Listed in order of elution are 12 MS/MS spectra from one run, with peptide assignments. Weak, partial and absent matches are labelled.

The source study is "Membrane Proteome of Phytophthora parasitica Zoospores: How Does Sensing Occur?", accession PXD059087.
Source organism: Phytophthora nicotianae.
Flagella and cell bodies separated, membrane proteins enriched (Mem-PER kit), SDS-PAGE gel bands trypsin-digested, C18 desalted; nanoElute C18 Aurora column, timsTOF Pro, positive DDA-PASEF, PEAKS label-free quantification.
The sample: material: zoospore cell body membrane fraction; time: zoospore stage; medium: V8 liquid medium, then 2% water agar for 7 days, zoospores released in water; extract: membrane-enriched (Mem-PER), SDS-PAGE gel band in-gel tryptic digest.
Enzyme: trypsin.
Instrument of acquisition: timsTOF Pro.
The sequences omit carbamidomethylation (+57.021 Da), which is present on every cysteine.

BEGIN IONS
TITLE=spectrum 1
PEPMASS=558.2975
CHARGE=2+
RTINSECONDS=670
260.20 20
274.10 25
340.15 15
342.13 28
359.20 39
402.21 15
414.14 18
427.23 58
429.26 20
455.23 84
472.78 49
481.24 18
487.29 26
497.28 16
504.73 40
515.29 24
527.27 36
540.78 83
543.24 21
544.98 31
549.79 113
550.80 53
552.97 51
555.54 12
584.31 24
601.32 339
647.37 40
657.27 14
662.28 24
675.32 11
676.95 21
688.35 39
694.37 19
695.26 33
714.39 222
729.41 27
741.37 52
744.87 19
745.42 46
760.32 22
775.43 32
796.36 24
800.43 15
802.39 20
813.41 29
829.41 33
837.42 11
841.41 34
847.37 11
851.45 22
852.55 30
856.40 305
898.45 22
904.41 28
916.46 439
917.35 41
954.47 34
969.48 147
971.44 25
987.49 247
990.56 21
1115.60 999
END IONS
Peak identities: 260.20 y2, 274.10 internal ASD, 497.28 b5-18, 515.29 b5, 549.79 precursor-17^2, 601.32 y5, 714.39 y6, 741.37 b7, 829.41 y7, 856.40 b8, 898.45 y8-18, 916.46 y8, 969.48 b9, 987.49 y9
Candidate: KASDLPEDIK
How sure: 99%

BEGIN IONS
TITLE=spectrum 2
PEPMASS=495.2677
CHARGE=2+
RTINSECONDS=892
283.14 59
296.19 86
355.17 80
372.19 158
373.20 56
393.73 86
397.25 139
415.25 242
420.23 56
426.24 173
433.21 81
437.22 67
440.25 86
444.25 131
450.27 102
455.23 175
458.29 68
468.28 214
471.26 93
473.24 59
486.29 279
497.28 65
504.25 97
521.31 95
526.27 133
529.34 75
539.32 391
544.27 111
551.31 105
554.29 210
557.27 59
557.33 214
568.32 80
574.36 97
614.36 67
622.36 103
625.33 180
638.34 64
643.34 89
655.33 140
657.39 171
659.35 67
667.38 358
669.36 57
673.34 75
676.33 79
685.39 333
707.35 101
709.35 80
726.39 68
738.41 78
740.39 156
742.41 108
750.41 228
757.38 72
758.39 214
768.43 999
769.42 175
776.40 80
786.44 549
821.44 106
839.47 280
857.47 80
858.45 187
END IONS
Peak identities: 397.25 b4-18, 415.25 b4, 433.21 y4, 468.28 b5-18, 486.29 b5, 504.25 y5, 529.34 a6, 539.32 b6-18, 557.27 y6-18, 557.33 b6, 657.39 a7, 667.38 b7-18, 676.33 y7, 685.39 b7, 757.38 y8-18, 768.43 b8-18, 769.42 b8-17, 786.44 b8, 839.47 b9-18, 857.47 b9
Candidate: LTVTAAQTAN
How sure: 99%

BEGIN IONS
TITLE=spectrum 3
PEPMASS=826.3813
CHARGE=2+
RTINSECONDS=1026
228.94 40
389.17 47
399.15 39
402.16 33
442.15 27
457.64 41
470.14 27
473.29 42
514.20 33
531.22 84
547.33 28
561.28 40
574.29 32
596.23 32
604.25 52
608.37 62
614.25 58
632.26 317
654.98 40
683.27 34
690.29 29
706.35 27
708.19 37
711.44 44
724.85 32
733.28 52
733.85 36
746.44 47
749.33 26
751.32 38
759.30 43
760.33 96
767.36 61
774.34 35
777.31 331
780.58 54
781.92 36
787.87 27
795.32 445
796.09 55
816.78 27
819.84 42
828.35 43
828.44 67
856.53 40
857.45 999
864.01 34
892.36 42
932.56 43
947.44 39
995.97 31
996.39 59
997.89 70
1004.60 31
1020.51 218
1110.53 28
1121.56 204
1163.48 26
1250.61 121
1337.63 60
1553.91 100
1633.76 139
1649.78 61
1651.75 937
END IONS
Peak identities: 389.17 internal ASET, 402.16 b5, 473.29 y4, 561.28 y10^2, 614.25 b7-18, 632.26 b7, 724.85 y14-17^2, 777.31 b8-18, 795.32 b8, 857.45 y8, 892.36 b9, 1020.51 y9, 1121.56 y10, 1250.61 y11, 1337.63 y12, 1651.75 precursor
Candidate: DAGASETYPSEAGQIR
How sure: 90%

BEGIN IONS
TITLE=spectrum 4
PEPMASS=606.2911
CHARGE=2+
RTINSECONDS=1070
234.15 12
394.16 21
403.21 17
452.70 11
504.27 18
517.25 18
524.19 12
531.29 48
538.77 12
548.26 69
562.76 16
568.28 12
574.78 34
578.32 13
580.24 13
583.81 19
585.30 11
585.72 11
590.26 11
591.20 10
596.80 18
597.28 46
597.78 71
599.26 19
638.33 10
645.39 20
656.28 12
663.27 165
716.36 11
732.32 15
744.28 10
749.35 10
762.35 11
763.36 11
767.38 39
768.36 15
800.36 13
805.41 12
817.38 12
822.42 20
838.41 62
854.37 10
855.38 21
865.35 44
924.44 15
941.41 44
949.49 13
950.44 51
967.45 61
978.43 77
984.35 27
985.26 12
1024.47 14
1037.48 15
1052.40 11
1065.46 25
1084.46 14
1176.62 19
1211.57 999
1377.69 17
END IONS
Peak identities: 597.28 precursor-17^2, 597.78 precursor-17^2 isotope, 749.35 y7-18, 767.38 y7, 838.41 y8
Candidate: DASVATYVGGDR selected as M+1
How sure: 55%

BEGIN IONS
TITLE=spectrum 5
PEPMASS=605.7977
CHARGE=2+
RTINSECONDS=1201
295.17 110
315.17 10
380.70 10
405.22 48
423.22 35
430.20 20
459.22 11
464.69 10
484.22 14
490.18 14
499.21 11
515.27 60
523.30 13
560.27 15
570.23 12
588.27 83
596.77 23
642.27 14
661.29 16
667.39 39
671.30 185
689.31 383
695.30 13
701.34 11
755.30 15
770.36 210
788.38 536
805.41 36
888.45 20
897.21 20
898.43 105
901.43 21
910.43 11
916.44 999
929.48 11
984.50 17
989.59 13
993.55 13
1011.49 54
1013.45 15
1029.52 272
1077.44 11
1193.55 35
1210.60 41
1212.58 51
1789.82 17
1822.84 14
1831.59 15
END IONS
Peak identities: 295.17 y2, 315.17 b3, 423.22 y3, 430.20 b4, 499.21 b5-18, 515.27 b10^2, 560.27 a6, 588.27 b6, 671.30 b7-18, 689.31 b7, 770.36 b8-18, 788.38 b8, 898.43 b9-18, 916.44 b9, 1011.49 b10-18, 1029.52 b10, 1210.60 precursor
Candidate: KADDSATVQLY
How sure: 99%

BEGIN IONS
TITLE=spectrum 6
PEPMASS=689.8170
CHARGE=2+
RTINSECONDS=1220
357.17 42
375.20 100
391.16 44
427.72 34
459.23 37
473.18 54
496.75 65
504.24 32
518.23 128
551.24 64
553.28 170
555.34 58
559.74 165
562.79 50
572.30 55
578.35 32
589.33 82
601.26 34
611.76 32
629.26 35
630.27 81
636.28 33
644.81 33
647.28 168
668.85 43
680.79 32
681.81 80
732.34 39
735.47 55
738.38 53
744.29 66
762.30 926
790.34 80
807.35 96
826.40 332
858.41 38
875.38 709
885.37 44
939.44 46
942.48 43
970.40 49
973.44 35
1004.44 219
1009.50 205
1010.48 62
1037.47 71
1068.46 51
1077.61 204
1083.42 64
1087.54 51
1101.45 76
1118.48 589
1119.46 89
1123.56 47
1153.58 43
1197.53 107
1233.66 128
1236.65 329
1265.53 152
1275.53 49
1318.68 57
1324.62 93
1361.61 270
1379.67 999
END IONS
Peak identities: 357.17 internal NEI, 375.20 b3, 391.16 internal FNE, 504.24 b4, 518.23 y5, 559.74 y10^2, 629.26 y6-18, 647.28 y6, 732.34 b6, 744.29 y7-18, 762.30 y7, 875.38 y8, 1004.44 y9, 1101.45 y10-17, 1118.48 y10, 1265.53 y11
Candidate: LFNEIDEN[Deamidated]GNGR
How sure: 60%
Competing matches: LFNEIDENGN[Deamidated]GR, 35%

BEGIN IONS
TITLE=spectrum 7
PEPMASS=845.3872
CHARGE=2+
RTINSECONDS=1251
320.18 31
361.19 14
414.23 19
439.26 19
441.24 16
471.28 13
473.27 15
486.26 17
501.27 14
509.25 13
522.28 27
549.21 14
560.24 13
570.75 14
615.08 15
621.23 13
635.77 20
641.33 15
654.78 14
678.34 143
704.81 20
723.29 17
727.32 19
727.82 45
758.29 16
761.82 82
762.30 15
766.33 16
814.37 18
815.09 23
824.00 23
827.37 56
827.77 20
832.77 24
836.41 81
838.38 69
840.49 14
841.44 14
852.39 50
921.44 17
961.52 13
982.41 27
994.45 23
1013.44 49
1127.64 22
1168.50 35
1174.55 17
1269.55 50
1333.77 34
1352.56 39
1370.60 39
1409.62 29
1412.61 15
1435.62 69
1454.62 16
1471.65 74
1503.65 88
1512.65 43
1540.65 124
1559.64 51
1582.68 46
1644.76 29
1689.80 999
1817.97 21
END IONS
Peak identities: 320.18 y3, 522.28 y5, 678.34 b6, 727.32 b14-18^2, 838.38 b7, 852.39 y9, 1168.50 b11, 1269.55 b12, 1352.56 b13-18, 1370.60 b13, 1454.62 b14-17, 1471.65 b14, 1540.65 b15-18
Candidate: KYTDGICGSGETTTSL
How sure: 80%

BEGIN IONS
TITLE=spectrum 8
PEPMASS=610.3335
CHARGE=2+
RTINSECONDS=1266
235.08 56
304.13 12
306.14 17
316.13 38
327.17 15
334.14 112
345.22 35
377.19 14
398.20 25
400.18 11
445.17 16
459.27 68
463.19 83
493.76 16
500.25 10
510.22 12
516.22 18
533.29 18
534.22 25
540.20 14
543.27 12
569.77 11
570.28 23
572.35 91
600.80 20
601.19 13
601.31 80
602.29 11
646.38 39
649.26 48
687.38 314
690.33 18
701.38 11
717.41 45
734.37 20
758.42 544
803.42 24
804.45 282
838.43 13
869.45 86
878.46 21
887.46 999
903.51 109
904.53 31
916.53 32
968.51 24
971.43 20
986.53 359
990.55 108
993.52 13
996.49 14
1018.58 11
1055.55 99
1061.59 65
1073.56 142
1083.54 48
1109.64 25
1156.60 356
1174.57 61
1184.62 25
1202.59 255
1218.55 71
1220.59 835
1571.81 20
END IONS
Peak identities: 398.20 b5-18, 533.29 y5, 646.38 y6, 687.38 b8, 717.41 y7, 804.45 y8, 903.51 y9, 968.51 b11-18, 986.53 b11, 990.55 y10, 1055.55 b12-18, 1061.59 y11, 1073.56 b12
Candidate: SAASVSALELGSK
How sure: 99%

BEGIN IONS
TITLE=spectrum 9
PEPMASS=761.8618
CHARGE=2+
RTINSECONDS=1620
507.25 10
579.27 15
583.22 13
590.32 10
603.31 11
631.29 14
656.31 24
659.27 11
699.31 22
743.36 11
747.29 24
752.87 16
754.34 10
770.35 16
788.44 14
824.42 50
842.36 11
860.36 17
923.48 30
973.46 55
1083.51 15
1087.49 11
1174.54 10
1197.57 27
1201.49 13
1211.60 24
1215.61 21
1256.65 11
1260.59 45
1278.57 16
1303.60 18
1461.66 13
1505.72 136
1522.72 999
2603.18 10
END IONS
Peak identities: 583.22 b5-17, 699.31 b6, 752.87 precursor-18^2, 770.35 b7, 824.42 y8, 923.48 y9, 1083.51 y10, 1197.57 y11, 1522.72 precursor
Candidate: PDLNCVAFGSTDVK
How sure: 90%

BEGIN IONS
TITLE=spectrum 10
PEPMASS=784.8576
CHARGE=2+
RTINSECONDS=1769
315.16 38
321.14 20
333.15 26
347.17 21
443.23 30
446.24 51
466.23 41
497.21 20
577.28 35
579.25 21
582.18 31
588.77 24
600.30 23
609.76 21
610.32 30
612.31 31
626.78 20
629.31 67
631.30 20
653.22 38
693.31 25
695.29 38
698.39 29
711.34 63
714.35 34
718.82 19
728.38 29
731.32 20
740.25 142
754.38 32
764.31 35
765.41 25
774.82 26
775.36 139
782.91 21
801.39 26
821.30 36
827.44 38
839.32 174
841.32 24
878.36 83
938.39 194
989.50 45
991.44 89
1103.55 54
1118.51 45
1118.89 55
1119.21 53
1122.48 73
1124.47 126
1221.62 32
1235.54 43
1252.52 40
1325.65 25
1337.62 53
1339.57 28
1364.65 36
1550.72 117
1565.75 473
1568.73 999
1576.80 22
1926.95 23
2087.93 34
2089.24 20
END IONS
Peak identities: 333.15 b3, 446.24 b4, 577.28 b5, 609.76 y10-17^2, 718.82 y12-17^2, 764.31 y6, 775.36 precursor-18^2, 878.36 y7, 991.44 y8, 1122.48 y9, 1235.54 y10
Candidate: NAFLMLNDCAQDR selected as M+1
How sure: 70%

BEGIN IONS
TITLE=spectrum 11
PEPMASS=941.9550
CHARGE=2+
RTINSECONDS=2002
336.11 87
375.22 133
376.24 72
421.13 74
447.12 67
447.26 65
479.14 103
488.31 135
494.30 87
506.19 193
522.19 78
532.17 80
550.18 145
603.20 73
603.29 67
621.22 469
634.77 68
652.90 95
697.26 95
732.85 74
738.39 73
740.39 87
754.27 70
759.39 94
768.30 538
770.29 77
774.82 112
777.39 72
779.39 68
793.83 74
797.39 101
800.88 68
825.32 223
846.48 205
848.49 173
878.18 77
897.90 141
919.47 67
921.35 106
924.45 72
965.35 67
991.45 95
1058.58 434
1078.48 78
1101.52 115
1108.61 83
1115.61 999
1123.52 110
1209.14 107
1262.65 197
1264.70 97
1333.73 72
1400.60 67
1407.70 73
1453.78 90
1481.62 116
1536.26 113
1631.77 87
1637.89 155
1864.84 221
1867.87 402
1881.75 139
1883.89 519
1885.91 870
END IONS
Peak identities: 375.22 y3, 479.14 b4, 488.31 y4, 522.19 a5, 532.17 b5-18, 550.18 b5, 603.20 b6-18, 621.22 b6, 738.39 y14^2, 768.30 b7, 825.32 b8, 1058.58 y9, 1115.61 y10, 1262.65 y11, 1333.73 y12
Candidate: DEM[Dioxidation]AAAFGPNPYVIVEK
How sure: 85%

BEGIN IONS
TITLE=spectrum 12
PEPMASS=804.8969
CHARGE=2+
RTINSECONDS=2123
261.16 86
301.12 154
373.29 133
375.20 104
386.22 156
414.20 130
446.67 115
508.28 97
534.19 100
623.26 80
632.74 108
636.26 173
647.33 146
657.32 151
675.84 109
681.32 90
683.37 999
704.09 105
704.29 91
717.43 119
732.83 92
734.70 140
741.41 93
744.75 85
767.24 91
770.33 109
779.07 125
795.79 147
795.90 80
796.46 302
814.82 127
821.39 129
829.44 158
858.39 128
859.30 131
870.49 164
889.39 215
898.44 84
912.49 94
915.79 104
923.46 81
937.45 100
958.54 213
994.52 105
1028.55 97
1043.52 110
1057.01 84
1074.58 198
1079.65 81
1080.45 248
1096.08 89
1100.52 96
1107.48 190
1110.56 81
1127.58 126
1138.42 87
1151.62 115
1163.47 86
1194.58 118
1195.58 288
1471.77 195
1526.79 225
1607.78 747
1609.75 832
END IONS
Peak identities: 301.12 b3, 375.20 y3, 414.20 b4, 770.33 b7-17, 858.39 b8, 1194.58 y10, 1195.58 y10 isotope, 1607.78 precursor
Candidate: DANIPFEAVEFAER selected as M+1
How sure: 40%